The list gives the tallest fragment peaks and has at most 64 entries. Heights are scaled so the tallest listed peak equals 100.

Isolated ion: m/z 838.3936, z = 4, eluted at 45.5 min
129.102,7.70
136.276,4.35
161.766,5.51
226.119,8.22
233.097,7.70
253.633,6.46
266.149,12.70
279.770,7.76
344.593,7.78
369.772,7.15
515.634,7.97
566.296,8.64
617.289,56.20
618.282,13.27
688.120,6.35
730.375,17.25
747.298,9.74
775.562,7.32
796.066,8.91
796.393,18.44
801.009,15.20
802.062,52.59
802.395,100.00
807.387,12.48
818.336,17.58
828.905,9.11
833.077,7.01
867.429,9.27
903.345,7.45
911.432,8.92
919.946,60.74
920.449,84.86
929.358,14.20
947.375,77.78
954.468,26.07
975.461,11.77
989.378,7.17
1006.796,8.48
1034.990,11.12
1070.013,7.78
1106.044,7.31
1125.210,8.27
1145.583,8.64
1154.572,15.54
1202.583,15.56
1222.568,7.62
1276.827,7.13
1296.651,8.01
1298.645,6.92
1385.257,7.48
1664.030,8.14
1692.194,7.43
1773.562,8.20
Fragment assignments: 617.289 y(5), 730.375 y(6) +L, 867.429 y(7) +H, 954.468 y(8) +S, 1296.651 y(11) +TQI, 807.387 y(14)^2 +TSE, 919.946 y(16)^2 +PQ, 1070.013 y(19)^2 +ATQ, 1202.583 y(22)^2 +PPA, 802.062 y(22)^3, 747.298 b(6), 818.336 b(7) +A, 947.375 b(8) +E, 911.432 y(16)-17^2, 975.461 y(17)-17^2, 929.358 b(8)-18, 226.119 internal-QP, 266.149 internal-PPA, 566.296 internal-PPAATQ, 802.395 y(22)^3+i, 920.449 y(16)^2+i
Sequence: KC(+57.02)EAEEAEPPAATQPQTSETQISHLPESER (prob. 90%)
Mods: carbamidomethylation on C2; Calculated monoisotopic mass: 3349.5368 Da; Matched intensity: 69%; Bonds covered: 11 of 29; Neutral mass: 3349.545 Da

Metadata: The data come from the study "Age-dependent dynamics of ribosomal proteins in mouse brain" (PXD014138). The origin of the sample is Mus musculus. The sample: strain: CD-1 IGS. Digestion: trypsin. MS/MS acquired on Orbitrap Fusion.